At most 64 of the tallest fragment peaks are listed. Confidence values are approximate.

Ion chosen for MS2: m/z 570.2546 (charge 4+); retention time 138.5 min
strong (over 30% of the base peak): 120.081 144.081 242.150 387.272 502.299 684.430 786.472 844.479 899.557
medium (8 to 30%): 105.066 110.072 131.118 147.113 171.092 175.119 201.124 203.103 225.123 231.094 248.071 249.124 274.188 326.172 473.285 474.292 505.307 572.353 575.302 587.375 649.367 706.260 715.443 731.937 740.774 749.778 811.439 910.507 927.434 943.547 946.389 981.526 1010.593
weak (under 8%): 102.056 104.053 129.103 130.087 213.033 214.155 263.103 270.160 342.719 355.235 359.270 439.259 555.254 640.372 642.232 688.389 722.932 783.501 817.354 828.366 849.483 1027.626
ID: EFMHC[+57.0215]QDTDHQSLFDLVR
ID confidence: 90%
Alternatives: -
Modified residues: carbamidomethylation on C5
Molecular formula: C97H144N28O32S2
Calculated monoisotopic mass: 2276.9943 Da
Precursor error: -2.2 ppm
Cleavages seen: 6 of 17
Protein: dual-specificity kinase (CLK4, E1C4D8)
Protein positions: 453-470
Protein's organism: Gallus gallus
Neutral mass: 2276.989 Da
Order not shown by the fragments: E1-Q11, S12-L13
Marked peaks: [(102.056, "a1"), (104.053, "imm. M"), (110.072, "imm. H"), (120.081, "imm. F"), (175.119, "y1"), (249.124, "a2"), (274.188, "y2"), (387.272, "y3"), (502.299, "y4"), (642.232, "b10-H2O(2+)"), (649.367, "y5"), (706.260, "b11-H2O(2+)"), (749.778, "b12-H2O(2+)"), (849.483, "y7")]

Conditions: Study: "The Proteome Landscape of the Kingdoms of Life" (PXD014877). Conditions of this sample: organism: Gallus gallus; fraction: high-pH fraction 7. Protease used: trypsin. Instrument and fragmentation method: Q Exactive, HCD.